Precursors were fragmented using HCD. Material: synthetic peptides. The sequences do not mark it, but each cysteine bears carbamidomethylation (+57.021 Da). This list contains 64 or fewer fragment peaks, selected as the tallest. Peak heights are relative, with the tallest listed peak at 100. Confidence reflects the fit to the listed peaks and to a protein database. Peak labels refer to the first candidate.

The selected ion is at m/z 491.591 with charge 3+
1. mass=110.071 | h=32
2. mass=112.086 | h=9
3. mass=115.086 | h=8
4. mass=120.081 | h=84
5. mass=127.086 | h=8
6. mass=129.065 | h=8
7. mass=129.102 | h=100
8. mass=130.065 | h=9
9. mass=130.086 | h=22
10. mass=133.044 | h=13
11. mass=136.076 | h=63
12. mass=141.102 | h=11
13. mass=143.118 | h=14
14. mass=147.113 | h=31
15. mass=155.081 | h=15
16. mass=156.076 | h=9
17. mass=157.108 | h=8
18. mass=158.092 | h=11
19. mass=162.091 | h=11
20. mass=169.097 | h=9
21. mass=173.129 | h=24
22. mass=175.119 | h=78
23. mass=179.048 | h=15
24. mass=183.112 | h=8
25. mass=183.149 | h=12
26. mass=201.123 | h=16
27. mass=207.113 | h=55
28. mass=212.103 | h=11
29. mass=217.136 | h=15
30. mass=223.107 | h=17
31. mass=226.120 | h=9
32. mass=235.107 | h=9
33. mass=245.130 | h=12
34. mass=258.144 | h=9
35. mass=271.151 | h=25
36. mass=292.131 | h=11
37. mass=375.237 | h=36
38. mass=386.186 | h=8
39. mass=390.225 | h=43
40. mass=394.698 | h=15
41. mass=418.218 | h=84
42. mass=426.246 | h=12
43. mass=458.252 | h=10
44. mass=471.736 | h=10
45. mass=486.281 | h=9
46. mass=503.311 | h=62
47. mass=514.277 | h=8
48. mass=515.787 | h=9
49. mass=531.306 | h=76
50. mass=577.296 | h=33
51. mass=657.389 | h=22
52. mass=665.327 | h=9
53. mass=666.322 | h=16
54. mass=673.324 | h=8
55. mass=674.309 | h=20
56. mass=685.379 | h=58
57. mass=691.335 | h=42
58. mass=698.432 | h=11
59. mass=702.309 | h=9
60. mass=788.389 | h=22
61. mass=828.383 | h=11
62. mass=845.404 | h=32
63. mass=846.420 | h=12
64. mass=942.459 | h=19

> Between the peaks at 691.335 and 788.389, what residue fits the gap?
Spacing 97.054 -> proline (P), residue mass 97.053.

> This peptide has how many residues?
The peptide is 13 residues long.

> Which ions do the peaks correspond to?
b3: 418.218
immonium F: 120.081
y1: 175.119
b4: 531.306
a4: 503.311
b6: 685.379
a3: 390.225
y6: 691.335
y3: 375.237
y5: 577.296
y8: 845.404
b2: 271.151
int TV-CO: 173.129
y7: 788.389
y6-NH3: 674.309
y9: 942.459
int TV: 201.123
int PG: 155.081
y7++: 394.698
y8-NH3: 828.383
int PN: 212.103
y1-NH3: 158.092
y9++: 471.736
immonium R-NH3: 112.086
y6-H2O: 673.324
y7-NH3++: 386.186
y1-H2O: 157.108
int TV-H2O: 183.112
b4-NH3: 514.277
int PG-CO: 127.086

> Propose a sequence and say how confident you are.
RNFLPGPNSDTVR (99%)

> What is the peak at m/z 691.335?
The signal at m/z 691.335 corresponds to y6, namely the last 6 residues (NSDTVR), charge 1+.

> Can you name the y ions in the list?
y1, y3, y5, y6, y7, y8 and y9.

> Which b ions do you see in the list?
b2, b3, b4 and b6.